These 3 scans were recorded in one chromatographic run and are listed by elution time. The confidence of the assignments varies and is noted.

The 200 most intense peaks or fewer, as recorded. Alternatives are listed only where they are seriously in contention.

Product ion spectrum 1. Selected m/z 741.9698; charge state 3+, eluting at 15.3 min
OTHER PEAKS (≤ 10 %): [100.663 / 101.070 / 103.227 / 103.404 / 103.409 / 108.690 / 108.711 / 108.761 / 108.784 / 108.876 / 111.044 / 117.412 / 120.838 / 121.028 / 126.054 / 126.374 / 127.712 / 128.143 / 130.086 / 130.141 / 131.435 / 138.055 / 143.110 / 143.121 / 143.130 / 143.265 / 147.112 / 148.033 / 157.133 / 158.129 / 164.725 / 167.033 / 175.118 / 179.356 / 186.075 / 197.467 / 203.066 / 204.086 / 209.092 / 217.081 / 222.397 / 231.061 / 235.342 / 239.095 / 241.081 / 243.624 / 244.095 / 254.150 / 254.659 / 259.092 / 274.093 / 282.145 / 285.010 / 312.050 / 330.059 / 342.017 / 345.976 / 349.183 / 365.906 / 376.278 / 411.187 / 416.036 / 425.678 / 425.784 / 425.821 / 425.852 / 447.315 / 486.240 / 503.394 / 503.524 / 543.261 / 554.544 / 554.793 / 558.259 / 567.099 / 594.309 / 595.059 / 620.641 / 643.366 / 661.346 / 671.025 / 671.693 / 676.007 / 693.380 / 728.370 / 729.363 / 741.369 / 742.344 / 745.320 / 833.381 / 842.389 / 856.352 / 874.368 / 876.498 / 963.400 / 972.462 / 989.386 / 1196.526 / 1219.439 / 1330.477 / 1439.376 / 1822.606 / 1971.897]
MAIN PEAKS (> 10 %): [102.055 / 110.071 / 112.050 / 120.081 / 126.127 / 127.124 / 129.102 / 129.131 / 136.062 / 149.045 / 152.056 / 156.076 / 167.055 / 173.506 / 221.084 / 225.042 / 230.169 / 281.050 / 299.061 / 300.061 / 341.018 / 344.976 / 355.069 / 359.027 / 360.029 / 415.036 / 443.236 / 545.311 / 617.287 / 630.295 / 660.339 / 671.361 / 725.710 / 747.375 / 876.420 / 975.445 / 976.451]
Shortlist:
  (tmt)-SLDDSEEDDDEDSGHSSR - 0.99
Interpreted peaks: 175.12 (y1), 349.18 (y3), 486.24 (y4), 243.62 (y4++), 543.26 (y5), 630.30 (y6), 745.32 (y7), 874.37 (y8), 989.39 (y9), 1219.44 (y11), 545.31 (b3), 660.34 (b4), 747.38 (b5), 876.42 (b6), 856.35 (y8-H2O), 1330.48 (y12-H2O), 729.36 (b5-H2O), 102.06 (immonium E), 110.07 (immonium H), 230.17 (tag ion), 126.13 (tag reporter), 127.12 (tag reporter), 129.13 (tag reporter), 130.14 (tag reporter), 661.35 (b4 isotope)

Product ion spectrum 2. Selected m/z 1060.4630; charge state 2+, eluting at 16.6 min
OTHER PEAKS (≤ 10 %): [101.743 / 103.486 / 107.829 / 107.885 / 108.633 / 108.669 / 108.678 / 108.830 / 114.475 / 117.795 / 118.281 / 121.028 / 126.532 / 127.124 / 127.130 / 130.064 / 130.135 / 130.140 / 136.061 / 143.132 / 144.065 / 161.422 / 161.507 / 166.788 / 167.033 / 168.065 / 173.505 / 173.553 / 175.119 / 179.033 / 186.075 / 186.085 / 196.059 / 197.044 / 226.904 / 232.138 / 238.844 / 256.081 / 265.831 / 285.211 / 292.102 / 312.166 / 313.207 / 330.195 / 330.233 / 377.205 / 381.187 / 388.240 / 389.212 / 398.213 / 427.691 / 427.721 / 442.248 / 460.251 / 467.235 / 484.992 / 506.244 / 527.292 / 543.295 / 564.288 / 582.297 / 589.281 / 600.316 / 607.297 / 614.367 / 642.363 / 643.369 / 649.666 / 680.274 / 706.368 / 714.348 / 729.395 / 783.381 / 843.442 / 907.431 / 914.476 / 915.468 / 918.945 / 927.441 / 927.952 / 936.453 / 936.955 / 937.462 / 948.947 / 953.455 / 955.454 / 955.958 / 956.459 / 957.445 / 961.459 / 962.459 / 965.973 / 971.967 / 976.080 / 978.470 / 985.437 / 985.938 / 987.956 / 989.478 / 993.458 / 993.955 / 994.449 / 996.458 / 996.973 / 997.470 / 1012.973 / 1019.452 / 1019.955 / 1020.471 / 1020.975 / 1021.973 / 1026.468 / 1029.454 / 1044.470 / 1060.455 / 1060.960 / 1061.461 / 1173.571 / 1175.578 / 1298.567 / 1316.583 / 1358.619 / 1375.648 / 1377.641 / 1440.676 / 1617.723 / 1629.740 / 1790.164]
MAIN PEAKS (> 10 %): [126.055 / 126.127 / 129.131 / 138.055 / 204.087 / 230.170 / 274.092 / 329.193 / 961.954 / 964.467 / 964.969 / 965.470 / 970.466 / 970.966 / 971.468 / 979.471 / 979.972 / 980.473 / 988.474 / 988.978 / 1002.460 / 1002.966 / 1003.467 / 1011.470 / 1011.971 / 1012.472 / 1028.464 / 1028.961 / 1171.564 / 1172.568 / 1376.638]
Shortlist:
  (tmt)-M(ox)ETVSNASSSSNPSS(ph)PGR - 0.90
Interpreted peaks: 175.12 (y1), 232.14 (y2), 329.19 (y3), 680.27 (y6), 377.21 (b1), 506.24 (b2), 607.30 (b3), 706.37 (b4), 907.43 (b6), 978.47 (b7), 1440.68 (b12), 312.17 (y3-NH3), 398.21 (y4-H3PO4), 582.30 (y6-H3PO4), 783.38 (y8-H3PO4), 957.45 (y10-H3PO4), 1044.47 (y11-H3PO4), 1316.58 (y14-H3PO4), 442.25 (b2-CH4SO), 543.30 (b3-CH4SO), 589.28 (b3-H2O), 642.36 (b4-CH4SO), 729.40 (b5-CH4SO), 843.44 (b6-CH4SO), 914.48 (b7-CH4SO), 961.46 (b7-NH3), 1175.58 (b10-CH4SO), 1376.64 (b12-CH4SO), 1011.47 (parent-H3PO4++), 1028.46 (parent-CH4SO++), 1060.46 (parent++), 230.17 (tag ion), 126.13 (tag reporter), 127.12 (tag reporter), 127.13 (tag reporter), 129.13 (tag reporter), 130.14 (tag reporter), 130.14 (tag reporter), 330.20 (y3 isotope), 643.37 (b4-CH4SO isotope), 962.46 (b7-NH3 isotope), 1011.97 (parent-H3PO4++ isotope), 1012.47 (parent-H3PO4++ 2nd isotope), 1012.97 (parent-H3PO4++ 3rd isotope), 1028.96 (parent-CH4SO++ isotope), 1029.45 (parent-CH4SO++ 2nd isotope), 1060.96 (parent++ isotope), 1061.46 (parent++ 2nd isotope), 1377.64 (b12-CH4SO isotope)

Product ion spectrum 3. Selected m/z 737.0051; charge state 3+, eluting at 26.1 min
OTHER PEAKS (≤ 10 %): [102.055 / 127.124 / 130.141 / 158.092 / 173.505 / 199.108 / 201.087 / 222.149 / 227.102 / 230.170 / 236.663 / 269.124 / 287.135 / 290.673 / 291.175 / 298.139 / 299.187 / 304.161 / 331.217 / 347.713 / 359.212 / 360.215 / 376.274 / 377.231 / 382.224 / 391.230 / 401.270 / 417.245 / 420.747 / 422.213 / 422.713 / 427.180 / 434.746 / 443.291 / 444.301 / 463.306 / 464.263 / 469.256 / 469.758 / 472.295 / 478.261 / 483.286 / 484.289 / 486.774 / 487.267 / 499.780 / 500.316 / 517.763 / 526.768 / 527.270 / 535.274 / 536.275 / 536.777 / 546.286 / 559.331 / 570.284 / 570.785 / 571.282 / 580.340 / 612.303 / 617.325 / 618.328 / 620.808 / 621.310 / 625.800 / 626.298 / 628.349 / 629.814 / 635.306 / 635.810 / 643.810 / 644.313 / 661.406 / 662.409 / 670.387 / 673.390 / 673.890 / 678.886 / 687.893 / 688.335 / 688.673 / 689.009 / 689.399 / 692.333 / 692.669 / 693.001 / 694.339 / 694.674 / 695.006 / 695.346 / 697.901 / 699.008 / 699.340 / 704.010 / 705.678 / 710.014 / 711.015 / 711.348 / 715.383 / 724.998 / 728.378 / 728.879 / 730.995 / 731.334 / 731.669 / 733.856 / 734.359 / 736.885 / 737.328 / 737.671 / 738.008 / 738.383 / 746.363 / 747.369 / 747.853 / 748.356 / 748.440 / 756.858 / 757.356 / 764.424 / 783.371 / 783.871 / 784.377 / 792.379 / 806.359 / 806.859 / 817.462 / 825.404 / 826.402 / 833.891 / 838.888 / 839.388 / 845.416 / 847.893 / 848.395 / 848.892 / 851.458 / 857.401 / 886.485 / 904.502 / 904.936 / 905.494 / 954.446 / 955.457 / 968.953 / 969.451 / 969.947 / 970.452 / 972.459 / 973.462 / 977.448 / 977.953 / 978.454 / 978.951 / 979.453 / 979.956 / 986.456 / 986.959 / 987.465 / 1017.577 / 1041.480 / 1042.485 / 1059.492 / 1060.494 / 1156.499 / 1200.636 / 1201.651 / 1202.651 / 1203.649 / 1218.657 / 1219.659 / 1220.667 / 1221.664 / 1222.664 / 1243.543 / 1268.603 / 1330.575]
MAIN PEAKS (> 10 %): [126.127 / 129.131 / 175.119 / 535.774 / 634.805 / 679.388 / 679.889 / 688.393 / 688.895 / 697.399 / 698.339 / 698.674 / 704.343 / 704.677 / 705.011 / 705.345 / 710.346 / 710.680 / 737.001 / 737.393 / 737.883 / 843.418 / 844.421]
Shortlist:
  (tmt)-GRGPPSSS(ph)DSEPEAELER - 0.55
  (tmt)-GRGPPSSSDS(ph)EPEAELER - 0.35
Too few site-determining ions to place the modification firmly.
Interpreted peaks under the best match: 175.12 (y1), 304.16 (y2), 417.25 (y3), 546.29 (y4), 617.33 (y5), 746.36 (y6), 843.42 (y7), 422.21 (y7++), 972.46 (y8), 1059.49 (y9), 443.29 (b2), 222.15 (b2++), 500.32 (b3), 299.19 (b4++), 347.71 (b5++), 391.23 (b6++), 434.75 (b7++), 158.09 (y1-NH3), 287.14 (y2-NH3), 825.40 (y7-H2O), 954.45 (y8-H2O), 1041.48 (y9-H2O), 1156.50 (y10-H2O), 1243.54 (y11-H3PO4), 1330.58 (y12-H3PO4), 806.36 (y15-H3PO4++), 483.29 (b3-NH3), 580.34 (b4-NH3), 290.67 (b4-NH3++), 764.42 (b6-NH3), 382.22 (b6-H2O++), 851.46 (b7-NH3), 469.26 (b8-H3PO4++), 526.77 (b9-H3PO4++), 570.28 (b10-H3PO4++), 1268.60 (b11-H3PO4), 634.81 (b11-H3PO4++), 747.85 (b13-H3PO4++), 783.37 (b14-H3PO4++), 847.89 (b15-H3PO4++), 968.95 (b17-H3PO4++), 704.34 (parent-H3PO4+++), 731.00 (parent-H2O+++), 737.00 (parent+++), 199.11 (int EP-CO), 201.09 (int EA), 227.10 (int EP), 298.14 (int PEA), 427.18 (int EPEA), 102.06 (immonium E), 230.17 (tag ion), 126.13 (tag reporter), 127.12 (tag reporter), 129.13 (tag reporter), 130.14 (tag reporter), 291.18 (b4-NH3++ isotope), 422.71 (y7++ isotope), 469.76 (b8-H3PO4++ isotope), 484.29 (b3-NH3 isotope), 527.27 (b9-H3PO4++ isotope), 570.79 (b10-H3PO4++ isotope), 571.28 (b10-H3PO4++ 2nd isotope), 618.33 (y5 isotope), 635.31 (b11-H3PO4++ isotope), 635.81 (b11-H3PO4++ 2nd isotope), 704.68 (parent-H3PO4+++ isotope), 705.01 (parent-H3PO4+++ 2nd isotope), 705.35 (parent-H3PO4+++ 3rd isotope), 731.33 (parent-H2O+++ isotope), 731.67 (parent-H2O+++ 2nd isotope), 747.37 (y6 isotope), 748.36 (b13-H3PO4++ isotope), 783.87 (b14-H3PO4++ isotope), 784.38 (b14-H3PO4++ 2nd isotope), 806.86 (y15-H3PO4++ isotope), 826.40 (y7-H2O isotope), 844.42 (y7 isotope), 848.40 (b15-H3PO4++ isotope), 848.89 (b15-H3PO4++ 2nd isotope), 955.46 (y8-H2O isotope), 969.45 (b17-H3PO4++ isotope), 969.95 (b17-H3PO4++ 2nd isotope), 970.45 (b17-H3PO4++ 3rd isotope), 973.46 (y8 isotope), 1042.49 (y9-H2O isotope), 1060.49 (y9 isotope)

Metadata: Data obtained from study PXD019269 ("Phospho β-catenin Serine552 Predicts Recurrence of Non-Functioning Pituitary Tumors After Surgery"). The sample analysed here came from Homo sapiens. The sample: material: pituitary tumour tissue; clinical group: non-functioning pituitary tumour; extract: TiO2 phosphopeptide enrichment; tmt channels: non-invasive/non-recurrent (126), invasive (127, 129), recurrent (130); fraction: bRPLC fraction 12. Enzymatic digestion was performed using trypsin. Acquisition details: instrument LTQ Orbitrap, fragmentation HCD.